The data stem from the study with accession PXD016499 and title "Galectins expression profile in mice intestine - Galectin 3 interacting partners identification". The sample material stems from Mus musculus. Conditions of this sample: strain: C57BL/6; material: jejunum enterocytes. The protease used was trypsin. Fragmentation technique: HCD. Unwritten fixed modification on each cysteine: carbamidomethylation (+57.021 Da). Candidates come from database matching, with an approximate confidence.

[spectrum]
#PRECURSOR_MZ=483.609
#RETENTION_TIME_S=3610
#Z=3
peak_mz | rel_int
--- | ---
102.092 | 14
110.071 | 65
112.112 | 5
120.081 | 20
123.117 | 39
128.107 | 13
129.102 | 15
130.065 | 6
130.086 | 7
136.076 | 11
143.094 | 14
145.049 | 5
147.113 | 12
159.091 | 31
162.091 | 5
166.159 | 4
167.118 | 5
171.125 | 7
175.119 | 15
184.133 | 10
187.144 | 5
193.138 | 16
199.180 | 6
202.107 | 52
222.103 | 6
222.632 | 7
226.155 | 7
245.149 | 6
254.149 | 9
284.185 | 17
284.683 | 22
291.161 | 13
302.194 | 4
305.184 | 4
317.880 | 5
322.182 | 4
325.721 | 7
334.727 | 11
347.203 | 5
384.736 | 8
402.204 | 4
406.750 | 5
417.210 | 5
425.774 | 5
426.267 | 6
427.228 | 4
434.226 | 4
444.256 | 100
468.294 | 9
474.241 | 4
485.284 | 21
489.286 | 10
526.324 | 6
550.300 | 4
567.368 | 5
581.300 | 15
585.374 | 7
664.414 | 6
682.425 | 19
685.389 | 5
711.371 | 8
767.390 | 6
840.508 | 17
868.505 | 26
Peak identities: 175.119 is y1, 347.203 is y3, 444.256 is y4, 222.632 is y4^2, 291.161 is y5^2, 767.390 is y6, 468.294 is b4, 682.425 is b6, 868.505 is b7, 427.228 is y4-NH3, 664.414 is b6-H2O, 171.125 is a1, 840.508 is a7, 110.071 is immonium H, 159.091 is immonium W
Interpretation: (+42.01)-RVGIITWHPTAR (70%)
Neutral mass: 1447.805 Da